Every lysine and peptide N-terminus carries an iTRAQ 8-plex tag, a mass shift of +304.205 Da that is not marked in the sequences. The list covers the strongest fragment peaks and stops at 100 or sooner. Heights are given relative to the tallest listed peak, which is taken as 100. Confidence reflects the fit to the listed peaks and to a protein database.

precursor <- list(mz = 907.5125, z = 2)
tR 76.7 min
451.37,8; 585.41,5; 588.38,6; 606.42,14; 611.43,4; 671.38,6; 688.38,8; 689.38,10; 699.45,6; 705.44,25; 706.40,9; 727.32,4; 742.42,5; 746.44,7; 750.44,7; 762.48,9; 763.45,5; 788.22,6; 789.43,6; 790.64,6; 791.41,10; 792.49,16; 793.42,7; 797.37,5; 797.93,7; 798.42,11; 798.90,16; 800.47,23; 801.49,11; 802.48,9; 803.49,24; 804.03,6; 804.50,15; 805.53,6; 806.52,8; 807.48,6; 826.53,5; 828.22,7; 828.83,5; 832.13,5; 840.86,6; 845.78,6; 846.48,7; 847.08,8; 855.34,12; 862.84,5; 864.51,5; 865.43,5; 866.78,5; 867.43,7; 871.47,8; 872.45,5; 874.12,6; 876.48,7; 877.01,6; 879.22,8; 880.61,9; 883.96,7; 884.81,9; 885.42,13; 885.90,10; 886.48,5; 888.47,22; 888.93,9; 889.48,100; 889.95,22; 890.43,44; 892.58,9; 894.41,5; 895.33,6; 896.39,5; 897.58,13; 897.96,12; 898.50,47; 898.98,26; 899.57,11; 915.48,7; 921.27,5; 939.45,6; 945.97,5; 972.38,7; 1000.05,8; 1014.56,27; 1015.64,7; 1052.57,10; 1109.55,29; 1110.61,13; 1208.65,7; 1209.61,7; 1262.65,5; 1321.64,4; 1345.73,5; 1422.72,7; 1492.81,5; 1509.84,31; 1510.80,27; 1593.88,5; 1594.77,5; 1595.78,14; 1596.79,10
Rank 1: STLVGHDTFTK - 0.99
Theoretical neutral mass: 1813.0195 Da
Error: -5.0 ppm
Backbone bonds with an ion: 10 of 10
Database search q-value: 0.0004
Protein: Streptavidin (P22629)
Residues: 146-156
Matched peaks: 451.37 is y1 | 588.38 is b3-H2O | 606.42 is b3 | 688.38 is b4-NH3 | 699.45 is y3 | 705.44 is b4 | 706.40 is b4+i | 762.48 is b5 | 763.45 is b5+i | 800.47 is y4 | 801.49 is y4+i | 897.58 is y5-H2O | 898.50 is precursor-H2O(2+) | 915.48 is y5 | 1014.56 is b7 | 1015.64 is b7+i | 1052.57 is y6 | 1109.55 is y7 | 1110.61 is y7+i | 1208.65 is y8 | 1262.65 is b9 | 1321.64 is y9 | 1345.73 is b10-H2O | 1422.72 is y10

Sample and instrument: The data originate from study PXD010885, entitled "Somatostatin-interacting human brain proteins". The specimen is from Homo sapiens. Sample details: material: brain frontal lobe extract; clinical group: non-dementia postmortem; extract: streptavidin affinity capture eluate with biotinylated somatostatin peptide baits; mixed baits: SST28, SST14, SST14Δ7–10 control. Proteolysis was carried out with trypsin. MS2 spectra: CID, acquired on Orbitrap Fusion ETD. Fragment masses are of low resolution, good to about 0.5 m/z.